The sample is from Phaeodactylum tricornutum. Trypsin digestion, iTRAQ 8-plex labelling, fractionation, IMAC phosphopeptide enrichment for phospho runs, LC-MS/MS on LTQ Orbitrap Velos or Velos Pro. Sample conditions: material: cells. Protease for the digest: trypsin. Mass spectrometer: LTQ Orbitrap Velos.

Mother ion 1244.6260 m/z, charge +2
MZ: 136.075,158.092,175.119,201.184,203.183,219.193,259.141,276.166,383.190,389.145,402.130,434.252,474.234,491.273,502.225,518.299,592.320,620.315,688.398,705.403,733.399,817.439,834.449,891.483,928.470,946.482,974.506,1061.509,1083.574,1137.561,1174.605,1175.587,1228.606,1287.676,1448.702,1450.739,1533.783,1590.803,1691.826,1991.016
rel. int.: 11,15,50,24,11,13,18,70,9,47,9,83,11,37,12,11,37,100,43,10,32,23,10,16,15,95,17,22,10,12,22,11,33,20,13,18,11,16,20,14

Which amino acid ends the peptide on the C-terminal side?
The residue is arginine (R).

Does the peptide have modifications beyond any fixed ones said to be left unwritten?
Yes. Modification entry: an iTRAQ 8-plex tag on the N-terminus and oxidation on M7.

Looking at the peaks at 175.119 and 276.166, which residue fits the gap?
That is a gap of 101.047, so it matches threonine (T) (residue mass 101.048).

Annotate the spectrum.
620.315,b3
946.482,y8
434.252,b1
276.166,y2
175.119,y1
688.398,y6
592.320,a3
491.273,b2
733.399,b4
817.439,y7
1174.605,y10
1061.509,y9
1287.676,y11
259.141,y2-NH3
1450.739,y12
974.506,b7-CH4SO
1590.803,y14-CH4SO
928.470,y8-H2O
158.092,y1-NH3
136.075,imm Y
1533.783,y13-CH4SO
518.299,y4
834.449,b5
705.403,a4

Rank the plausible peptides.
  [iTRAQ8plex]-EGEITGM[Oxidation]YLIDEEGILETR (high, 99%)